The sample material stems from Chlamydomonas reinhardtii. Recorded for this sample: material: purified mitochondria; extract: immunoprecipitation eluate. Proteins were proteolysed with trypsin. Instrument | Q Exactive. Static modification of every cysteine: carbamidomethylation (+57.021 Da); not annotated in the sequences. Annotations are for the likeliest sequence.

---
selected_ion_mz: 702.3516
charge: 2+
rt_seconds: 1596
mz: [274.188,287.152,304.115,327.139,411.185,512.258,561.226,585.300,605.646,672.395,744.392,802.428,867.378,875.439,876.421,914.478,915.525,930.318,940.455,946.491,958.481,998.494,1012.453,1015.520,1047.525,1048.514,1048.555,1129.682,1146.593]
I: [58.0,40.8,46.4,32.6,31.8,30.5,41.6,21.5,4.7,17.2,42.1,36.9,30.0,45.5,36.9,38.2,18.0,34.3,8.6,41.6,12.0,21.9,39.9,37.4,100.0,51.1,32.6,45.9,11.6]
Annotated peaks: [(274.188, "y2"), (744.392, "y7"), (875.439, "y8"), (946.491, "y9"), (1047.525, "y10"), (1146.593, "y11"), (958.481, "b10"), (940.455, "b10-H2O")]
Potential peptides: {"AEGVTAMGLQGDVR": "secure, 99%"}
Modifications: none | Molecular formula: C57H98N18O21S | Monoisotopic mass: 1402.6875 Da | Precursor mass error: +0.8 ppm | Bonds covered: 7 of 13 | From protein: 2,4-dienoyl-CoA reductase [(3E)-enoyl-CoA-producing] (CHLRE_17g731850v5, A0A2K3CR15) | Protein positions: 58-71 | Measured neutral mass: 1402.689 Da | Stretches of unproven order: A1-G3, G8-Q10, G11-D12, V13-R14